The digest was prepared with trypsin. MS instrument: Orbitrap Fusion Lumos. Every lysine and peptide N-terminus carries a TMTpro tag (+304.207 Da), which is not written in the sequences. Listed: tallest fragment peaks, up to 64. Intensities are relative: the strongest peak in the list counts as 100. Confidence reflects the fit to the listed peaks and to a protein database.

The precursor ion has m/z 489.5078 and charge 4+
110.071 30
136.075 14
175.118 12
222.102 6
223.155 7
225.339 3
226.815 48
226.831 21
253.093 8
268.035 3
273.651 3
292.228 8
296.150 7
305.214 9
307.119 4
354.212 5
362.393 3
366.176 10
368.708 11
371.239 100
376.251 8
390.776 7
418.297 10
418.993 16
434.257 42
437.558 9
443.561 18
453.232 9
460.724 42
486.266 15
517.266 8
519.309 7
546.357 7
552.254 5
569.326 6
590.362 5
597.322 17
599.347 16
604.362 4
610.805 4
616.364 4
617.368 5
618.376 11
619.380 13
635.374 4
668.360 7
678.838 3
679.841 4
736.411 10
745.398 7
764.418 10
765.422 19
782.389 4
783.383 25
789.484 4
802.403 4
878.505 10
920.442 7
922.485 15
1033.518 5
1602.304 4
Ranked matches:
1. EYADHIWHIDPVR (0.99)
Mods: only the fixed ones
Molecular formula: C84[13C]7H132N22[15N]2O24
Precursor error: -0.0 ppm
Bonds covered: 11 of 12
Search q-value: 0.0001
Measured neutral mass: 1954.002 Da
Order not fixed by the main ion series: P11-V12
Identified fragments: {"imm H": 110.071, "imm Y": 136.075, "y1": 175.118, "int. DH": 253.093, "cleaved tag": 305.214, "y3-NH3": 354.212, "int. DHI": 366.176, "y6²⁺": 368.708, "y3": 371.239, "b1": 434.257, "y7-NH3²⁺": 453.232, "b5²⁺": 460.724, "y4": 486.266, "b6²⁺": 517.266, "int. DHIW": 552.254, "a2": 569.326, "b2": 597.322, "y5": 599.347, "b3": 668.360, "b8²⁺": 678.838, "y6": 736.411, "b4": 783.383, "b5": 920.442, "y7": 922.485, "b6": 1033.518}